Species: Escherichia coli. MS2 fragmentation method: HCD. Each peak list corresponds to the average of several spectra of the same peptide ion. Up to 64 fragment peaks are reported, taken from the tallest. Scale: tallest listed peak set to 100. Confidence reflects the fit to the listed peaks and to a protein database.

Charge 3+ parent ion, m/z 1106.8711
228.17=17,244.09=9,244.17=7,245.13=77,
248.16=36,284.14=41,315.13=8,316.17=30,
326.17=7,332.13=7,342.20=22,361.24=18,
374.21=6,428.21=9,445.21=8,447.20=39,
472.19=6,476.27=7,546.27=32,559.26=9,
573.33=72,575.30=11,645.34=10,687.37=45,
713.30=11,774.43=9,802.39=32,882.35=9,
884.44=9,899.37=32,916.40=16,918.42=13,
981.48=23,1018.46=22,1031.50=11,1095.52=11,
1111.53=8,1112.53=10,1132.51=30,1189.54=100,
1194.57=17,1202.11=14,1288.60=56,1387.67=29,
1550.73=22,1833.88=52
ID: LMAENGN[+0.9840]WLVEVKPWYVVGNTDDNPDITK (tentative); LMAEN[+0.9840]GNWLVEVKPWYVVGNTDDNPDITK (tentative)
Positional isomers that this scan does not fully resolve.
Protein: Phospholipase A1 (pldA, P0A921)
Position in protein: 182-210
Matched peaks (top candidate):
* 1189.54 = y11
* 245.13 = b2
* 573.33 = y5
* 1288.60 = y12
* 1833.88 = y16
* 687.37 = y6
* 284.14 = PW internal
* 447.20 = PWY internal
* 248.16 = y2
* 546.27 = PWYV internal
* 802.39 = y7
* 899.37 = b8-H2O
* 316.17 = b3
* 1132.51 = y10
* 1387.67 = y13
* 981.48 = y17++
* 342.20 = LVE internal
* 1018.46 = y9
* 1550.73 = y14
* 361.24 = y3
* 228.17 = VK internal
* 713.30 = b7-H2O
* 575.30 = KPWY internal
* 1095.52 = y19++
* 645.34 = PWYVV internal
* 1112.53 = b10-NH3
* 559.26 = b5
* 244.09 = EN internal
* 315.13 = AEN internal
* 445.21 = b4
* 1111.53 = b10-H2O
* 326.17 = PDI internal
* 332.13 = MAE internal
* 476.27 = y4